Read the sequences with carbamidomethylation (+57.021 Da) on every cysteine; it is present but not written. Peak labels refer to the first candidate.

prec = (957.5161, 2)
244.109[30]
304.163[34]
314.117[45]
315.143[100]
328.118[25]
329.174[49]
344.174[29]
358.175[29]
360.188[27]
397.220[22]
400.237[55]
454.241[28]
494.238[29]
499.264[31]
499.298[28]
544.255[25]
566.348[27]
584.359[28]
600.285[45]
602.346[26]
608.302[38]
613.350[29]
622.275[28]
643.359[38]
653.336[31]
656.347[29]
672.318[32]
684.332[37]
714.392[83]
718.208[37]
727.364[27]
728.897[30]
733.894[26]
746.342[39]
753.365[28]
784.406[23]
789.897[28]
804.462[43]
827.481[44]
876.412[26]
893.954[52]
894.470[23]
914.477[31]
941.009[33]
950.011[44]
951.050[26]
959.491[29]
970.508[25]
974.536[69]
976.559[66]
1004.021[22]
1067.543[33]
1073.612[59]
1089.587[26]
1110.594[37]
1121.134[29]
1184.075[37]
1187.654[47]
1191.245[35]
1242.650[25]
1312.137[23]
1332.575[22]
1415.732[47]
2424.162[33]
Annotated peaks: 499.264 is b5, 499.298 is y4, 714.392 is y6, 727.364 is b7, 827.481 is y7, 974.536 is y8, 1073.612 is y9, 1187.654 is y10, 1415.732 is b13
ID: ALGWALDNVFLNTPNLR
Certainty: 0.90
Next best: -
PTMs: none
Molecular formula: C88H136N24O24
Monoisotopic mass: 1913.0159 Da
Explained intensity: 19%
From protein: Collagen alpha-6(VI) chain (Col6a6, Q8C6K9)
Protein positions: 2063-2079
Precursor neutral mass: 1913.018 Da
Termini: one end was not made by the enzyme
Order taken from the database: A1-A5, L6-D7, N12-T13, P14-R17

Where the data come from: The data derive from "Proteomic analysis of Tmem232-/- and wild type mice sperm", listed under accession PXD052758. The sample was obtained from Mus musculus. Experimental condition: material: sperm from caudal epididymis; time: 8 weeks old; multiplexed genotypes: Tmem232 knockout and wild type. Digested with trypsin. Instrument of acquisition: timsTOF Pro. Peaks come from MaxQuant's processed lists, in which most multiply charged fragments are given as 1+.